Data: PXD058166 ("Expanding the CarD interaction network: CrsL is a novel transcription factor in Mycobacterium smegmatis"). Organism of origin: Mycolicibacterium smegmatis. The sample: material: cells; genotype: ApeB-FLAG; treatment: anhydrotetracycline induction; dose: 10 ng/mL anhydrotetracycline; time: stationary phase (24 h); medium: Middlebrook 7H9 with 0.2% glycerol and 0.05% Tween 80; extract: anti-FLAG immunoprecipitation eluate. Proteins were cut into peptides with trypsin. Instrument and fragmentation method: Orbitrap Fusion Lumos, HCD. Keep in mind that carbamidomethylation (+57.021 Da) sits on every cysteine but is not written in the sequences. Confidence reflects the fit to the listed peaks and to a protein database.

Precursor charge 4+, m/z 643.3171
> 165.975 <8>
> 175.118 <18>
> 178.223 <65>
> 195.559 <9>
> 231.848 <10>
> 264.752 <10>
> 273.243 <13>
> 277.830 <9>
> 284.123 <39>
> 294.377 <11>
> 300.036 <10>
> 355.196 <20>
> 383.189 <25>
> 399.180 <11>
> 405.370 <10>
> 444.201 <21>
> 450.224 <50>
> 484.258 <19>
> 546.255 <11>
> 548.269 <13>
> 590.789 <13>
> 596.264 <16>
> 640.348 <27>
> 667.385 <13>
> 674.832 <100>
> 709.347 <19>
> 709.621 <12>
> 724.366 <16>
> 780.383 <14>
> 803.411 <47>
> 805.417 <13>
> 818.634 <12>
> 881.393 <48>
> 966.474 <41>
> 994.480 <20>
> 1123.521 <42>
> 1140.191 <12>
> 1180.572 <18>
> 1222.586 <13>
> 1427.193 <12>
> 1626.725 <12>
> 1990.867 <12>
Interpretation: TEHDLLGDLEVPADVYYGVHTAR (secure, 99%)
PTMs: none
Calculated monoisotopic mass: 2569.2449 Da
Explained intensity: 64%
Backbone bonds with an ion: 12 of 22
Measured neutral mass: 2569.239 Da
Residues whose order the peaks leave open: T1-L5, G7-D8, P12-A13, D14-V15, G18-V19, H20-A22
Explained peaks:
175.118	y1+
284.123	int. PAD
383.189	int. VPAD
450.224	y12+++
484.258	y4+
546.255	int. PADVY
590.789	y10++
596.264	b5+
640.348	y6+
674.832	y12++
709.347	b6+
724.366	y13++
803.411	y7+
881.393	b8+
966.474	y8+
994.480	b9+
1123.521	b10+
1180.572	y10+
1222.586	b11+